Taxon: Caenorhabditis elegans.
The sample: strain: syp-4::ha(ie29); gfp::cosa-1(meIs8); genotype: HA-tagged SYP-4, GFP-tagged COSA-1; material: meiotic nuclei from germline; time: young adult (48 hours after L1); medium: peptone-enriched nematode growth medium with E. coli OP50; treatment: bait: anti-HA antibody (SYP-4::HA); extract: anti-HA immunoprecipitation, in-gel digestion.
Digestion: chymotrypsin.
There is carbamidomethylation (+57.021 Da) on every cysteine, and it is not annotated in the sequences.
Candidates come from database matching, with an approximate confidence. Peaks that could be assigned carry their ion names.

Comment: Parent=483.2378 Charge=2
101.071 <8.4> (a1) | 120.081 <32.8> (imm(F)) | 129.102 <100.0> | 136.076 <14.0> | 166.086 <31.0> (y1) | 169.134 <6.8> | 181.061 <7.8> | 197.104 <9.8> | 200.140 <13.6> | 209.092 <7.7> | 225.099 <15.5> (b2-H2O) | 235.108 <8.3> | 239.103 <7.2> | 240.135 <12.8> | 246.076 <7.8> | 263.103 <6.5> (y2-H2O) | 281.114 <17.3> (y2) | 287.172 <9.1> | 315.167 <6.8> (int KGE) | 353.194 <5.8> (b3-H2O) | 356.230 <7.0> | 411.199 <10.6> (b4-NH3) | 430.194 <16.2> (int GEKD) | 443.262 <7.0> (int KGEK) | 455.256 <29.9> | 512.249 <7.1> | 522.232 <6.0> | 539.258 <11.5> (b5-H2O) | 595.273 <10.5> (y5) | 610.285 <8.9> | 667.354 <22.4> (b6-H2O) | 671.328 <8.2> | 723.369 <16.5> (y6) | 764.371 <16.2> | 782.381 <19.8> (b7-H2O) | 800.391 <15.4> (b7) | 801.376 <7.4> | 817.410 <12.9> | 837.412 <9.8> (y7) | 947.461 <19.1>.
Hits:
1. QNKGEKDF, probability 0.99
PTMs: none | Theoretical neutral mass: 964.4614 Da | Share of listed intensity explained: 45% | Cleavages seen: 5 of 7 | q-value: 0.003 | From protein: Translocon-associated protein subunit alpha (trap-1, Q95XT5) | Protein positions: 80-87 | Protein's organism: Caenorhabditis elegans | Residues the ladder does not order: G4-K6